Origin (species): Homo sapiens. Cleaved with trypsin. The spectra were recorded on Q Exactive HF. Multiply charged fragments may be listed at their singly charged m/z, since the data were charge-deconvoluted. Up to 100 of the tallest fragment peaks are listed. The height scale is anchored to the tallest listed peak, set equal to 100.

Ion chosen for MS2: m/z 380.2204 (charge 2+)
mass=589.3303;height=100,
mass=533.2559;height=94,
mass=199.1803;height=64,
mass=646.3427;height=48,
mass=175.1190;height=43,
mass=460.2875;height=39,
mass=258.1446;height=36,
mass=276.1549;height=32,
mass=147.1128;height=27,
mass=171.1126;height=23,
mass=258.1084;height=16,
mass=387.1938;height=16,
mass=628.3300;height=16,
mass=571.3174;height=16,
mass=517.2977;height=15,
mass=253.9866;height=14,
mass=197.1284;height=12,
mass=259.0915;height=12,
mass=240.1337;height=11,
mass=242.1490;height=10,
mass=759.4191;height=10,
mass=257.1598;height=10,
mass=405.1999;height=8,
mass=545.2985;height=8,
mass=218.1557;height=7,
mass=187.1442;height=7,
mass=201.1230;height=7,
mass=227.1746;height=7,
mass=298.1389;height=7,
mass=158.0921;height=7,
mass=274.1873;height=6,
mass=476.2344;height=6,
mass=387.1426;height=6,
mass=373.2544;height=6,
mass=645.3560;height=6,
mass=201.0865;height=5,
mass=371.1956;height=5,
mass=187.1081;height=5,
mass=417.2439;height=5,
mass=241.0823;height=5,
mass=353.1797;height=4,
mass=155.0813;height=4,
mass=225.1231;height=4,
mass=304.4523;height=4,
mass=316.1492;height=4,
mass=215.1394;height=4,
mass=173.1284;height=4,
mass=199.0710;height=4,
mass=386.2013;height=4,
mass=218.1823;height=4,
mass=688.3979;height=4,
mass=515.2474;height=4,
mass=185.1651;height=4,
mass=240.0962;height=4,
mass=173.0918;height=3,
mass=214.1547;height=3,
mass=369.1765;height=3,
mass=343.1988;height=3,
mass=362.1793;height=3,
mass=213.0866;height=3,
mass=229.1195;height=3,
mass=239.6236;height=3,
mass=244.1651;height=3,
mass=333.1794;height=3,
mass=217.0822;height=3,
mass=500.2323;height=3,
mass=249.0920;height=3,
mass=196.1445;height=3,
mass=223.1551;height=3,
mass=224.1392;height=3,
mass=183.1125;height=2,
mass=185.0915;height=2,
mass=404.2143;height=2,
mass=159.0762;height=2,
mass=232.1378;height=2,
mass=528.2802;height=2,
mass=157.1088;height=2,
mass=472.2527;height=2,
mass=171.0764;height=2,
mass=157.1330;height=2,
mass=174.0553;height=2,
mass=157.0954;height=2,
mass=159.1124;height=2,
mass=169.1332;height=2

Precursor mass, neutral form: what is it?
758.426 Da = 2 × (m/z − 1.00728).

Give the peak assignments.
175.12 → y1 +R
274.19 → y2 +V
373.25 → y3 +V
460.29 → y4 +S
589.33 → y5 +E
688.40 → y6 +V
171.11 → b2 +AV
157.11 → y1-H2O
158.09 → y1-NH3
257.16 → y2-NH3
571.32 → y5-H2O
369.18 → b4-H2O
298.14 → internal-VES-H2O
316.15 → internal-VES

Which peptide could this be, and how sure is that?
AVESVVR
Posterior probability: 0.99

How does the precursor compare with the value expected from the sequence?
The theoretical m/z is 380.2216, which gives an error of -3.2 ppm.